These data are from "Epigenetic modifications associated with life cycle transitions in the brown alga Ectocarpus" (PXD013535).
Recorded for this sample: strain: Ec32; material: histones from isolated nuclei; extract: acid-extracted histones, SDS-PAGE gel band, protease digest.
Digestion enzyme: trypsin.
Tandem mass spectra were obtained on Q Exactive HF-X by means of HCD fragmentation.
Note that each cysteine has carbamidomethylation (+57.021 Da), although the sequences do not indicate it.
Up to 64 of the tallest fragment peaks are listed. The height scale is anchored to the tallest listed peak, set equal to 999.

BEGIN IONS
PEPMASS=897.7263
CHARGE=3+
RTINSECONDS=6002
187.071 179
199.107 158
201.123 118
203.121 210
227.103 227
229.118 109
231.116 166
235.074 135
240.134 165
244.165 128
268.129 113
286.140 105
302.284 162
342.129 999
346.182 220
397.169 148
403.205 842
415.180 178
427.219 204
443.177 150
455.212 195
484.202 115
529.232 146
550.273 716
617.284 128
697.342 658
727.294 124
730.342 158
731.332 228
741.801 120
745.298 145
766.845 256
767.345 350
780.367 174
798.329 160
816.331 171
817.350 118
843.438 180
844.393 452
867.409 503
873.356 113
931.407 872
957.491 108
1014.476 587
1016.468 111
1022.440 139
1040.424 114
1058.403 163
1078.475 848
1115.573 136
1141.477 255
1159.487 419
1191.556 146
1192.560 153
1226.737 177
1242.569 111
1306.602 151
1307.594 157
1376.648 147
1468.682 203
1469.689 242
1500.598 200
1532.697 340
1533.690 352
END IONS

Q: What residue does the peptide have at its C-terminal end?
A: The residue is arginine (R).

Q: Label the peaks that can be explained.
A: [(187.07, "b2"), (199.11, "int. TP"), (201.12, "int. VE-CO"), (227.10, "int. PE"), (229.12, "int. VE"), (235.07, "int. SM(ox)"), (268.13, "b3-H2O"), (286.14, "b3"), (342.13, "int. PED"), (346.18, "y4"), (397.17, "b4-H2O"), (403.21, "y5"), (415.18, "b4"), (443.18, "int. TPED"), (455.21, "int. PEDI"), (484.20, "b5-H2O"), (550.27, "y6"), (697.34, "y7"), (727.29, "b8-H2O"), (745.30, "b8"), (766.85, "y14++"), (767.35, "y14++ isotope"), (798.33, "b9-H2O"), (816.33, "b9"), (867.41, "y9-CH4SO"), (873.36, "b10"), (931.41, "y9"), (1014.48, "y10-CH4SO"), (1022.44, "y21-NH3++"), (1040.42, "b12-H2O"), (1078.48, "y10"), (1141.48, "b13-H2O"), (1159.49, "b13"), (1191.56, "y11"), (1192.56, "y11 isotope"), (1306.60, "y12"), (1468.68, "y14-CH4SO"), (1469.69, "y14-CH4SO isotope"), (1500.60, "b16"), (1532.70, "y14"), (1533.69, "y14 isotope")]

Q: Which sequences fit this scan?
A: EGVESEGGAGGQTPEDIFSM(ox)FFGGGGR
Assignment confidence: very strong, 99%

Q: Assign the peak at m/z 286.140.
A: The ion b3 accounts for m/z 286.140: the first 3 residues (EGV), charge 1+.

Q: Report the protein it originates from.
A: Heat shock protein 40 (Hsp, D7FQK4), residues 100 to 126.